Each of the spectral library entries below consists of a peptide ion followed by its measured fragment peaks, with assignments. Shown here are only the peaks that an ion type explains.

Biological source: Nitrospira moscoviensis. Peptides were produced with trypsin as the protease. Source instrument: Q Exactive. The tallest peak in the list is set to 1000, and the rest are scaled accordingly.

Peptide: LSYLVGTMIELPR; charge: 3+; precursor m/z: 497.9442
104.053|515 [imm M]
136.075|518 [imm Y]
173.129|116 [a2]
175.118|280 [y1]
215.138|91 [int(IE-CO)]
223.107|157 [int(SY-CO)]
243.133|92 [int(IE)]
249.158|96 [int(YL-CO)]
251.102|136 [int(SY)]
255.143|438 [y2-NH3]
272.170|266 [y2]
277.154|117 [int(YL)]
314.193|97 [y5^2]
346.174|245 [b3-H2O]
364.184|201 [b3]
385.254|335 [y3]
496.282|190 [y4-H2O]
514.295|1000 [y4]
627.378|573 [y5]
1015.547|111 [y9]
Match confidence: 99%

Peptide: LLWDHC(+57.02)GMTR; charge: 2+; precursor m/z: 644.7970
110.071|532 [imm H]
159.091|1000 [imm W]
175.118|242 [y1]
199.179|872 [a2]
381.160|552 [y6^2]
464.228|445 [y4]
523.195|236 [y8-NH3^2]
624.259|365 [y5]
761.307|797 [y6]
876.334|388 [y7]
1062.406|431 [y8]
Match confidence: 99%

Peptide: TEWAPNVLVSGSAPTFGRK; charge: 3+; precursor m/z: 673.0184
159.077|69 [int(SA)]
159.091|1000 [imm W]
169.096|79 [int(AP)]
184.107|62 [int(PN-CO)]
185.164|58 [int(VL-CO)]
203.102|812 [a2]
212.102|749 [int(PN)]
213.158|63 [int(VL)]
230.128|103 [int(WA-CO)]
231.096|544 [b2]
258.122|88 [int(WA)]
283.141|51 [int(APN)]
311.170|839 [int(PNV)]
353.209|101 [y6^2]
360.237|48 [y3]
382.205|78 [int(APNV)]
417.176|153 [b3]
424.253|328 [int(PNVL)]
488.213|134 [b4]
523.321|101 [int(PNVLV)]
610.345|67 [y12^2]
688.375|99 [y6-NH3]
705.400|391 [y6]
765.424|172 [y15^2]
776.442|133 [y7]
800.939|53 [y16^2]
863.469|101 [y8]
920.488|293 [y9]
1007.521|946 [y10]
1106.586|483 [y11]
1219.668|328 [y12]
1318.748|87 [y13]
1432.779|50 [y14]
Match confidence: 99%

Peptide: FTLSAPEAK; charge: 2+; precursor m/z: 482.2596
70.066|385 [imm P]
74.061|54 [imm T]
84.045|150 [imm E-H2O]
84.081|188 [imm K-NH3]
86.097|775 [imm L/I]
102.055|150 [imm E]
120.080|1000 [imm F]
129.102|198 [y1-H2O]
130.086|72 [y1-NH3]
147.112|95 [y1]
187.144|157 [int(TL-CO)]
200.139|64 [y2-H2O]
201.122|81 [y2-NH3]
215.137|82 [int(TL)]
218.150|228 [y2]
221.128|464 [a2]
227.100|150 [int(PE)]
231.112|226 [b2-H2O]
249.122|215 [b2]
298.139|238 [int(APE)]
347.198|38 [y3]
358.209|31 [y7^2]
385.168|33 [int(SAPE)]
444.243|536 [y4]
473.245|235 [prec-H2O^2]
515.277|120 [y5]
602.310|297 [y6]
715.394|179 [y7]
816.433|49 [y8]
Match confidence: 99%